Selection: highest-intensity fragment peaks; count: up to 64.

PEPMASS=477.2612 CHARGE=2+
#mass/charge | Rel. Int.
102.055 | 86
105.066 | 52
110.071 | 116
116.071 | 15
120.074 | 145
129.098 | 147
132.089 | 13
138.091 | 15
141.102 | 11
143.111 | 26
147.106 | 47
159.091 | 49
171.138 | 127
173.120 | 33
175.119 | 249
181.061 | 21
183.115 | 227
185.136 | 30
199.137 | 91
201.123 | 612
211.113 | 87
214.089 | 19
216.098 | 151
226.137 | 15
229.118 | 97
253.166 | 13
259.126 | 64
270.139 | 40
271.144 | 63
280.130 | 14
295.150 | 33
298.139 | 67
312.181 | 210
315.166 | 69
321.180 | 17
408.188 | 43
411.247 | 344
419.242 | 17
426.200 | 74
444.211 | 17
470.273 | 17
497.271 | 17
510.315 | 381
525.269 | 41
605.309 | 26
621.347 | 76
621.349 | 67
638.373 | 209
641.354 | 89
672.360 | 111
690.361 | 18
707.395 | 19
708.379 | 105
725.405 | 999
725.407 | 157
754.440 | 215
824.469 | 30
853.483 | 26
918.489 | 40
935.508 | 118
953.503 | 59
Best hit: EVSQVVHR, probability 99%
Mods: none
Chemical formula: C40H68N14O13
Theoretical neutral mass: 952.5090 Da
Precursor error: -1.2 ppm
Backbone bonds with an ion: 7 of 7
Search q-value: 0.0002
Termini: one end was not made by the enzyme
Order not fixed by the main ion series: none
Peak labels:
- 102.055: a1
- 110.071: immonium H
- 175.119: y1
- 201.123: a2
- 216.098: internal SQ
- 229.118: b2
- 295.150: y2-NH3
- 298.139: b3-H2O
- 312.181: y2
- 315.166: internal VSQ
- 411.247: y3
- 426.200: b4-H2O
- 444.211: b4
- 510.315: y4
- 525.269: b5-H2O
- 621.347: y5-NH3
- 638.373: y5
- 707.395: y6-H2O
- 708.379: y6-NH3
- 725.405: y6
- 824.469: y7

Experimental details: Cleaved with trypsin.